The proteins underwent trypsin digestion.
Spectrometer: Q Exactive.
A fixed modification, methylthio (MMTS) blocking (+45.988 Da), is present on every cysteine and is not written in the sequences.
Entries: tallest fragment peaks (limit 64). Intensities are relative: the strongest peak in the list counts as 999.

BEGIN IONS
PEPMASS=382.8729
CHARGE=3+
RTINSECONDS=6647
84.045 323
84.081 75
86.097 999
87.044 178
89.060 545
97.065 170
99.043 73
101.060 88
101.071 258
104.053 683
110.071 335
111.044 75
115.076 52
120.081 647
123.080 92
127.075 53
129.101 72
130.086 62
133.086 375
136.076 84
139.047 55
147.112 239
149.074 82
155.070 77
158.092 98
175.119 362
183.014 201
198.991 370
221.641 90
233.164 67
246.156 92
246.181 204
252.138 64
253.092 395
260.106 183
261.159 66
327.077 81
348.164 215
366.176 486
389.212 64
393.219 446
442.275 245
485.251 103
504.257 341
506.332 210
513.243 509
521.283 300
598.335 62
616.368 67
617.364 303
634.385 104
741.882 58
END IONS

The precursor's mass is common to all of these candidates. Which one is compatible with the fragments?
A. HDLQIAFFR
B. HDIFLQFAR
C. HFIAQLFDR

It's B: HDIFLQFAR.

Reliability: 99%
Peak identities: imm. L/I 86.097, imm. F 120.081, b4 513.243, b3 366.176, y3 393.219, b2 253.092, y1 175.119, y4-NH3 504.257, imm. H 110.071, imm. Q-NH3 84.045, y4 521.283, imm. Q 101.071, b3-H2O 348.164, a4 485.251, y1-NH3 158.092, y2 246.156, IF-CO internal 233.164, IF internal 261.159